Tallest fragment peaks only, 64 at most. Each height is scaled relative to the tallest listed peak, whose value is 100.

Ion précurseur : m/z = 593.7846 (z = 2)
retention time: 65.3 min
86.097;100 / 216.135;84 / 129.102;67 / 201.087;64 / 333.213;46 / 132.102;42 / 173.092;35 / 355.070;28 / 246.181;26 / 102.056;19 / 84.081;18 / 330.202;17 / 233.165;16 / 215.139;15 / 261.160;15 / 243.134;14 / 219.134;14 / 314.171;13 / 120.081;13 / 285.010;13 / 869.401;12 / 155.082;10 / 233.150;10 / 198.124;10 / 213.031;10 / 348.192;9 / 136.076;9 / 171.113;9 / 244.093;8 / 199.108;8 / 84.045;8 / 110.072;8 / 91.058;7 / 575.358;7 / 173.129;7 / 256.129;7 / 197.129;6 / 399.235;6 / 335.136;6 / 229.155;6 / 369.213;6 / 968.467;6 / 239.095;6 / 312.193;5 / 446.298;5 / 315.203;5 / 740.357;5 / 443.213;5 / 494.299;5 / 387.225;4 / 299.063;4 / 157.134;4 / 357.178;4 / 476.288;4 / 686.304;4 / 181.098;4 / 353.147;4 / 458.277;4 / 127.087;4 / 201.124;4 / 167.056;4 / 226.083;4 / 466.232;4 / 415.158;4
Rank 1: AEIENENGPTL 0.99
Chemical formula: C49H79N13O21
Explained intensity: 40%
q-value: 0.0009
Taxon: Homo sapiens
Order taken from the database: A1-E2, N5-E6
Annotated peaks: 84.045 imm. E-H2O, 86.097 imm. L/I, 102.056 imm. E, 132.102 y1, 173.092 a2, 201.087 b2, 215.139 y2-H2O, 233.150 y2, 256.129 internal-GPT, 312.193 y3-H2O, 314.171 b3, 330.202 y3, 357.178 internal-IEN, 369.213 y4-H2O, 387.225 y4, 415.158 internal-NENG, 443.213 b4, 686.304 b6, 968.467 y9-H2O

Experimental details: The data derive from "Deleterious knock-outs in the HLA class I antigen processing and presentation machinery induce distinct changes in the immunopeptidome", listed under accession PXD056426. The sample analysed here came from Homo sapiens. The study examines how knocking out single genes of the HLA class I antigen processing and presentation machinery (B2M, TAP1, TAP2, TAPBP, IRF2, PDIA3, ERAP1, GANAB, SPPL3, CANX, CALR) in isogenic HAP1 cells changes the presented immunopeptidome compared with wild type cells. Three biological replicates per clone were immunoprecipitated for HLA-I peptides and measured by DDA and DIA, alongside shotgun proteomics. Sample details: strain: HAP1; material: cultured cells; extract: HLA class I immunopeptides (W6/32 immunoprecipitation). The analysis was done without digesting the sample with a protease. The measurements used Q Exactive HF as the mass spectrometer and HCD for fragmentation.